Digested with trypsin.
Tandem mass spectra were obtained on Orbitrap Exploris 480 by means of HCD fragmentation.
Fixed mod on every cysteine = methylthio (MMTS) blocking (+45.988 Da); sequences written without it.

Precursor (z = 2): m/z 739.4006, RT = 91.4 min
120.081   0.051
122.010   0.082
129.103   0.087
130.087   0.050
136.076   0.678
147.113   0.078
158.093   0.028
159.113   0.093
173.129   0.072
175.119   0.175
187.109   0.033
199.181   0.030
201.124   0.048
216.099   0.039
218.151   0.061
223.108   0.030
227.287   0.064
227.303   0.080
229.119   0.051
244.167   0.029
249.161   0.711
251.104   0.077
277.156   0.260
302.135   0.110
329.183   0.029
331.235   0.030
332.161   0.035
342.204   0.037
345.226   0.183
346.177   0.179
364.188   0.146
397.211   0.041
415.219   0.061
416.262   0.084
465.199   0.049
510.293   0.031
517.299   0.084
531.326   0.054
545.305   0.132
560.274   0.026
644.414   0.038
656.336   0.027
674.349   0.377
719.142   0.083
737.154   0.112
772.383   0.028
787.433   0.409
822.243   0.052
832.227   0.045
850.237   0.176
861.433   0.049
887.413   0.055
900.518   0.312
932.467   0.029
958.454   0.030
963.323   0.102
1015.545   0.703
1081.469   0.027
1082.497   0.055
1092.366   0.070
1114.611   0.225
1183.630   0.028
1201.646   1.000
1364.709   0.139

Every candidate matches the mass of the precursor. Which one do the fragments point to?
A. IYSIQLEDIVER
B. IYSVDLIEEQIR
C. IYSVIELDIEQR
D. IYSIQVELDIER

Which one? B, IYSVDLIEEQIR.

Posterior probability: 99%
Marked peaks:
1201.646	y_10
249.161	a_2
1015.545	y_8
136.076	Imm-Y
787.433	y_6
674.349	y_5
900.518	y_7
277.156	b_2
1114.611	y_9
346.177	b_3-H2O
175.119	y_1
364.188	b_3
1364.709	y_11
545.305	y_4
302.135	internal SVD
159.113	internal SV-CO
416.262	y_3
251.104	internal YS
415.219	internal SVDL
229.119	internal DL
465.199	internal YSVD
201.124	internal DL-CO
342.204	internal DLI
187.109	internal SV
223.108	internal YS-CO
1183.630	y_10-H2O
158.093	y_1-NH3
656.336	y_5-H2O
560.274	b_5-H2O